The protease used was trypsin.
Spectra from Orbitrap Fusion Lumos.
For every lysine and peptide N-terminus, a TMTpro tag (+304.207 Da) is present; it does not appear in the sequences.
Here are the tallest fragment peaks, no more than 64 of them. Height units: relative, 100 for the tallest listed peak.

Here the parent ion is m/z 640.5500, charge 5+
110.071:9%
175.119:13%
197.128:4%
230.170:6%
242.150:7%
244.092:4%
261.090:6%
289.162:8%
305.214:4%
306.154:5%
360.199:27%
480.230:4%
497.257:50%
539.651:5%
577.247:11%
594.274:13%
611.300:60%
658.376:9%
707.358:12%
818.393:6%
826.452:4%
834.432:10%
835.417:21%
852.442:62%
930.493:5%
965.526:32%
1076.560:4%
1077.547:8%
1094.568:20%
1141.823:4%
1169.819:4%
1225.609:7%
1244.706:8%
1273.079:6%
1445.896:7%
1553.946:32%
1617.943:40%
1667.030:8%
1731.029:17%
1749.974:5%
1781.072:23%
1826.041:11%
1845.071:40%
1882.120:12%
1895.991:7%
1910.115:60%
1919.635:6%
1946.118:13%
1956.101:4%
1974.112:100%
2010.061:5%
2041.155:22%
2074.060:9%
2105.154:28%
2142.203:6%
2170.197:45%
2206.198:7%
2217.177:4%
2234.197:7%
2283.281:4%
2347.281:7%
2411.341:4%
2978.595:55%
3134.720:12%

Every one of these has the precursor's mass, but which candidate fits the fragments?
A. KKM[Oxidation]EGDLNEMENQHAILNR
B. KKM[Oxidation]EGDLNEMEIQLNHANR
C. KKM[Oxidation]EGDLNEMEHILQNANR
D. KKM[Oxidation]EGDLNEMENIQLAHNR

Selected: B, KKM[Oxidation]EGDLNEMEIQLNHANR.

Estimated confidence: secure, 99%
Marked peaks: {"immonium H": 110.071, "y1": 175.119, "int. IQ": 242.150, "int. NE": 244.092, "int. EM": 261.090, "y2": 289.162, "cleaved tag": 305.214, "y5^2": 306.154, "y3": 360.199, "y4-NH3": 480.230, "y4": 497.257, "y5-NH3": 594.274, "y5": 611.300, "y6-NH3": 707.358, "y7-NH3": 835.417, "y7": 852.442, "y8": 965.526, "y9-H2O": 1076.560, "y9-NH3": 1077.547, "y9": 1094.568, "a2": 1141.823, "b2": 1169.819, "y10": 1225.609, "b4": 1445.896, "b6-CH4SO": 1553.946, "b6": 1617.943, "b7-CH4SO": 1667.030, "b7": 1731.029, "b8-CH4SO": 1781.072, "b8": 1845.071, "b9-CH4SO": 1910.115, "a9": 1946.118, "b9-H2O": 1956.101, "b9": 1974.112, "b10-CH4SO": 2041.155, "b10": 2105.154, "b11-CH4SO": 2170.197, "a11": 2206.198, "b11-NH3": 2217.177, "b11": 2234.197, "b12-CH4SO": 2283.281, "b12": 2347.281, "b13-CH4SO": 2411.341}